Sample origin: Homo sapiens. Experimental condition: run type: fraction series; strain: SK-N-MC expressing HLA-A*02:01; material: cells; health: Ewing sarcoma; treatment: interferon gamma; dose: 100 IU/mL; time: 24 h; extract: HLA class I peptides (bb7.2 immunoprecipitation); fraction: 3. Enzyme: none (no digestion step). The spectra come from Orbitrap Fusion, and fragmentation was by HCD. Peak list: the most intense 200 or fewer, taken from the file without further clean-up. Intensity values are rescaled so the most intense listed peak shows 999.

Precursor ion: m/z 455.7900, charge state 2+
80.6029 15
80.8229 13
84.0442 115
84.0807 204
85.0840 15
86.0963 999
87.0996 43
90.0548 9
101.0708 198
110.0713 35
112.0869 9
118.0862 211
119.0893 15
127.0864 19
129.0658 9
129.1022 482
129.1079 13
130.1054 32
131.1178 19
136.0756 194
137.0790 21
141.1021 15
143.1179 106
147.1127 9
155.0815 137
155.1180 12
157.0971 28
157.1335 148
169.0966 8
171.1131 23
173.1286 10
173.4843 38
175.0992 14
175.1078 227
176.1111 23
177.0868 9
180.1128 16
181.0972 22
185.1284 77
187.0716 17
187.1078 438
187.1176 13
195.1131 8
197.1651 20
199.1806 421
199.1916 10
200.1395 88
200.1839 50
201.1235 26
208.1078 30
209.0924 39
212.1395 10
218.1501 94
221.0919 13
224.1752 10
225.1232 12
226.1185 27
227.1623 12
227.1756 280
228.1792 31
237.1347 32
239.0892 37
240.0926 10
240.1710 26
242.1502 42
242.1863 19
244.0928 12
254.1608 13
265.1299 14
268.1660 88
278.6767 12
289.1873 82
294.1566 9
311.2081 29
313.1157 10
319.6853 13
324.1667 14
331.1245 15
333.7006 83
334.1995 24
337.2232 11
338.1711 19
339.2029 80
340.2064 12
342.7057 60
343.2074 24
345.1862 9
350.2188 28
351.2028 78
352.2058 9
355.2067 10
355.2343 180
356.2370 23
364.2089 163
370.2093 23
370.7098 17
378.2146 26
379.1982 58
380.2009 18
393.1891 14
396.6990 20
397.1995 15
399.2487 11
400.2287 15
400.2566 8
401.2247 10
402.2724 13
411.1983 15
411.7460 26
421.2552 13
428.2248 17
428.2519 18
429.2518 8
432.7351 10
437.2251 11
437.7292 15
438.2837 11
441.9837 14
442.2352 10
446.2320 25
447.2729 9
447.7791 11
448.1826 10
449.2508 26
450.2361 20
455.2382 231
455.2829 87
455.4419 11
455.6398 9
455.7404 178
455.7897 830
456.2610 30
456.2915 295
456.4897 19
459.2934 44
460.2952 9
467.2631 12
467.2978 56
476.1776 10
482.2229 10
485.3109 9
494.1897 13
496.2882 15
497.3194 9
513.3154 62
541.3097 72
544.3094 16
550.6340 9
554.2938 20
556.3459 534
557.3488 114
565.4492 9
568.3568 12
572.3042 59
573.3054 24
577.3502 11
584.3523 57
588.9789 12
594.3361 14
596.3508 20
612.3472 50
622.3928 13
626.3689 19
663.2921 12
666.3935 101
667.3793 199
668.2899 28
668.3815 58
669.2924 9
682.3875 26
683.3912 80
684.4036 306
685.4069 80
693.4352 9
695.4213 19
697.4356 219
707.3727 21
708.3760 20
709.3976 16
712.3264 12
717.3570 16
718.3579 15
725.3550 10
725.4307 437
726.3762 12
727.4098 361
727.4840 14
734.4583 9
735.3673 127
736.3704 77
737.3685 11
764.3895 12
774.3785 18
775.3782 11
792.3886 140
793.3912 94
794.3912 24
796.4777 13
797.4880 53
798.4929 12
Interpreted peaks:
immonium L/I	86.10
precursor++	455.79
y6+	556.35
a2+	199.18
y7+	684.40
precursor++ M+1	456.29
b2+	227.18
immonium K-NH3	84.08
y7-NH3+	667.38
immonium Q	101.07
b3+	355.23
immonium Q-NH3	84.04
y6+ M+1	557.35
y2+	218.15
y2-H2O+	200.14
int. PGI	268.17
y3+	289.19
y7+ M+1	685.41
int. IQP	339.20
y7++	342.71
y7-NH3+ M+1	668.38
int. PGIAK	467.30
y8+	797.49
a2+ M+1	200.18
y5+	459.29
immonium L/I M+1	87.10
int. GIA	242.15
b2+ M+1	228.18
y2-NH3+	201.12
y7++ M+1	343.21
b3+ M+1	356.24
immonium K-NH3 M+1	85.08
b6+	622.39
y4+	402.27
y8+ M+1	798.49
y6++	278.68
int. IQP M+1	340.21
y8++	399.25
b3-H2O+	337.22
y1+	90.05
b7+	693.44
y5+ M+1	460.30
precursor-NH3++	447.27
Best match: IIQPGIAKA (0.99)
Modified residues: none; Theoretical neutral mass: 909.5648 Da; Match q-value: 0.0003; Species: Homo sapiens; Order not shown by the fragments: none
Likely co-fragmented peptide: KIGEGSYGV, charge 2, m/z 455.24; its peaks: y1+ 118.09, y2+ 175.11, b2+ 242.19, y3+ 338.17, b4+ 428.25, y5+ 482.22, b6+ 572.30, y7+ 668.29, b7+ 735.37, b8+ 792.39